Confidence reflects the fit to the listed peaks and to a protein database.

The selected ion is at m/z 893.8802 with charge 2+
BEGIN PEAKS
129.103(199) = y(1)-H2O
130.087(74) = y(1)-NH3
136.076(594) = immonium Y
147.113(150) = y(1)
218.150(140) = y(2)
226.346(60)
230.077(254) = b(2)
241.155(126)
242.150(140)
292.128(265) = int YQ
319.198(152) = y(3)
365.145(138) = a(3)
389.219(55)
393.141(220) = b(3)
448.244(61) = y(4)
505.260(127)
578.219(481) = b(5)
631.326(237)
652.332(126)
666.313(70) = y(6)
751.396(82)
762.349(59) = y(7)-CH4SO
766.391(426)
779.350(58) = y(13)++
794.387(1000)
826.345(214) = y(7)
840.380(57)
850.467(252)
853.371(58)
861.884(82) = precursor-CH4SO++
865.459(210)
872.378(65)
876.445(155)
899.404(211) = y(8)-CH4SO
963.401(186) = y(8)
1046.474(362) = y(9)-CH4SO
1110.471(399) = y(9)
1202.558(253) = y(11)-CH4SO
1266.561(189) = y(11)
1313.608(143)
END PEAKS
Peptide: (+43.01)-GEYQGVFHC(+57.02)AM(+15.99)ETAK
Estimated confidence: probable
PTMs: carbamylation on the N-terminus, carbamidomethylation on C9 and oxidation on M11
Formula: C75H111N21O26S2
Monoisotopic mass: 1785.7451 Da
Error: +0.4 ppm
Intensity explained: 59%
Cleavages seen: 12 of 14
Precursor neutral mass: 1785.746 Da
Residues whose order the peaks leave open: G1-E2, A10-M11

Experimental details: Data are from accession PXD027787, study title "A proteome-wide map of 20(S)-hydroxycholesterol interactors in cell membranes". Source organism: Mus musculus. Cleavage enzyme: trypsin. The fragmentation method was HCD.